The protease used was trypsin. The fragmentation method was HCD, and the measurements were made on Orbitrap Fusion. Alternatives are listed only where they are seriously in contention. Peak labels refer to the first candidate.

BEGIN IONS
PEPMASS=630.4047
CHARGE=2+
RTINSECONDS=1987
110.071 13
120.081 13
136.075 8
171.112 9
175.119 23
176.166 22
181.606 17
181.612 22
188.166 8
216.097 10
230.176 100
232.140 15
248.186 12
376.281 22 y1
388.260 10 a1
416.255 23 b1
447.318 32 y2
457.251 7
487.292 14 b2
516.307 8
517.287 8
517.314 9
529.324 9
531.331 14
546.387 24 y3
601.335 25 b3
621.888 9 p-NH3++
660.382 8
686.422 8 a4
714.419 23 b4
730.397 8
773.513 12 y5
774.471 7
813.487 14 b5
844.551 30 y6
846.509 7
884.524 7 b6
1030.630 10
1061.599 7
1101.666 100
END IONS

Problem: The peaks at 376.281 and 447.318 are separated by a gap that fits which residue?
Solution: Here the gap is 71.037, a match for alanine (A) with its residue mass of 71.037.

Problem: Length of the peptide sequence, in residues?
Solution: 7 residues.

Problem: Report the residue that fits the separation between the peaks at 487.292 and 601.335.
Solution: Difference 114.043, in line with asparagine (N) (residue mass 114.043).

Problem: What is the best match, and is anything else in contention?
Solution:
  (tmt)-WANIVAK(tmt) 99%

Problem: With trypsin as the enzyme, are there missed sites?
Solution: Zero.

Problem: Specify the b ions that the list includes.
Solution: b1, b2, b3, b4, b5 and b6.

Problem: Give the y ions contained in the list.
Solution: y1, y2, y3, y5 and y6.

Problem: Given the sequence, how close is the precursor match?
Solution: Error in ppm: +11.5 (calculated m/z 630.3974).